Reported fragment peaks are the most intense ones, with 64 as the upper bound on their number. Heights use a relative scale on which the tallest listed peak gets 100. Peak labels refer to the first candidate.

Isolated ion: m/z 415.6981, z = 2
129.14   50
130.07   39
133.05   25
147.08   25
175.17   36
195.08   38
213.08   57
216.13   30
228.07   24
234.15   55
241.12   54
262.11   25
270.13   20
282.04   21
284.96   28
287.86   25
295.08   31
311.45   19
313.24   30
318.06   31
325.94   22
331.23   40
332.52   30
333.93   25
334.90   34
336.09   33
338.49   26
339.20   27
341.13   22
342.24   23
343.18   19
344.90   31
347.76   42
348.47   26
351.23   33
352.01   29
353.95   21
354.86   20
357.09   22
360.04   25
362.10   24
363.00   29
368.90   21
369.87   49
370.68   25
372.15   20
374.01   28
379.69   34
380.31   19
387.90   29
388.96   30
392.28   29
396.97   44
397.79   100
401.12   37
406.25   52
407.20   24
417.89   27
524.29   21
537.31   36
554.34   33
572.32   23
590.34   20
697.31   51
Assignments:
147.08	y1
234.15	y2
590.34	y5
360.04	y6^2
241.12	b2
369.87	b3
213.08	a2
Best match: [-17.0265]-QEELNSK
Estimated probability: 99%
Modified residues: cyclisation to pyroglutamate on the N-terminus; Intensity explained: 14%; Backbone bonds with an ion: 5 of 6; Taxon: Mus musculus; Precursor neutral mass: 829.382 Da

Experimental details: Sample origin: Mus musculus. The digestion used trypsin. Instrument: Orbitrap Fusion, HCD. The fragment scans are low resolution (about ±0.5 m/z).